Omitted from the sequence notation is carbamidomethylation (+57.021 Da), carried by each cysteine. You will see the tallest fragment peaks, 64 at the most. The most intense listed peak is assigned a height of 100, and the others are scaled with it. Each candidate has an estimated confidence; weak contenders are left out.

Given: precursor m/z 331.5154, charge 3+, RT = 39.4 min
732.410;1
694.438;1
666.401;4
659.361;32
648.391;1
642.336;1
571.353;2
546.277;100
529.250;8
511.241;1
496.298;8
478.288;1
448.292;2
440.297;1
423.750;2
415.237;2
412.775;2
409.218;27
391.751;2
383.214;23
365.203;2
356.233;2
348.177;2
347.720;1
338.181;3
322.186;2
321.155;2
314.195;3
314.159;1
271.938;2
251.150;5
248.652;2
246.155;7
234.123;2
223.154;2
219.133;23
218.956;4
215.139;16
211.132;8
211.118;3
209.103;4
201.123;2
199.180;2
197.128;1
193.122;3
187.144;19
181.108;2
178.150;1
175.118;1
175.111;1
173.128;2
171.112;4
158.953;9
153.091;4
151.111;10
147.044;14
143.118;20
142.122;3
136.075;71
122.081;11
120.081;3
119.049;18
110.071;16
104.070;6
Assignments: 338.181 is y2 | 409.218 is y3 | 546.277 is y4 | 659.361 is y5 | 415.237 is y7++ | 321.155 is y2-NH3 | 529.250 is y4-NH3 | 642.336 is y5-NH3 | 143.118 is int(GL-CO) | 171.112 is int(GL) | 181.108 is int(HA-CO) | 209.103 is int(HA) | 223.154 is int(IH-CO) | 251.150 is int(IH) | 322.186 is int(IHA) | 365.203 is int(HAR) | 478.288 is int(IHAR) | 110.071 is imm(H) | 136.075 is imm(Y)
Proposed sequence: YGLIHARY 0.99
Intensity explained: 56% | Cleavages seen: 5 of 7 | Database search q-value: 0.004 | Measured neutral mass: 991.524 Da | Stretches of unproven order: G2-L3, R7-Y8

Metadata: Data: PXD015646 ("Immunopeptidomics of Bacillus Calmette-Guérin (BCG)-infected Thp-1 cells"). Experimental condition: organism: Homo sapiens infected with Mycobacterium bovis BCG; strain: THP-1; material: macrophage-like cells (PMA-differentiated); treatment: infection with BCG-GFP; extract: HLA class I-bound peptides (W6/32 immunoprecipitation); fraction: pooled odd HPLC fractions. Was there a digestion step? No, the peptides were measured without protease treatment. Measured on Orbitrap Fusion Lumos.